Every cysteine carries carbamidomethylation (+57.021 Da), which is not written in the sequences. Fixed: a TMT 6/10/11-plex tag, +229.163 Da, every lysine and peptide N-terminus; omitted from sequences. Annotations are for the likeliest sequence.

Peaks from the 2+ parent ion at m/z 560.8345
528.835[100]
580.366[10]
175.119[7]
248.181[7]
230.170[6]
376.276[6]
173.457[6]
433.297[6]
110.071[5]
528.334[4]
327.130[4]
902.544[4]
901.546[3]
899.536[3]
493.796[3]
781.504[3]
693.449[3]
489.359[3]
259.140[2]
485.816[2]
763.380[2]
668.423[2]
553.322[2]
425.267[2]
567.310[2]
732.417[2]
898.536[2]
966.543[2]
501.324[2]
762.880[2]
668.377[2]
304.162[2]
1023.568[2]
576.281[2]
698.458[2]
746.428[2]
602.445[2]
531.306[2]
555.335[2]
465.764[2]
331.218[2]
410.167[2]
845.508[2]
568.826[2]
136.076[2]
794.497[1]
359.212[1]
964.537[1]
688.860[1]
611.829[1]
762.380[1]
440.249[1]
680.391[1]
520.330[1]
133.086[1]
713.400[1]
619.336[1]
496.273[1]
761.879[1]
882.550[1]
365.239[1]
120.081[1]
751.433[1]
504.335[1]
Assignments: 175.119 (y1) | 359.212 (b1) | 619.336 (b3) | 732.417 (b4) | 845.508 (b5) | 259.140 (y2-NH3) | 698.458 (y6-CH4SO) | 555.335 (b3-CH4SO) | 668.423 (b4-CH4SO) | 781.504 (b5-CH4SO) | 882.550 (b6-CH4SO) | 331.218 (a1) | 528.835 (parent-CH4SO++) | 230.170 (cleaved tag)
Leading candidate: EM[+15.9949]LLLTR
Confidence in the match: 90%
Modifications: oxidation on M2 | Monoisotopic mass: 1119.6525 Da | Bonds covered: 5 of 6
Likely co-fragmented peptide: EHALAQAELLK [z=3] - 376.276 (y1) | 489.359 (y2) | 496.273 (b2) | 567.310 (b3) | 602.445 (y3) | 680.391 (b4) | 751.433 (b5)

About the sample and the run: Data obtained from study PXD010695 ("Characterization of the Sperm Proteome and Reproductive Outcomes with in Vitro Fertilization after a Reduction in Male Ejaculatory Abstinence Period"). The sample originates from Homo sapiens. The enzyme used for digestion was trypsin. Note that the data were acquired on Orbitrap Fusion with HCD fragmentation.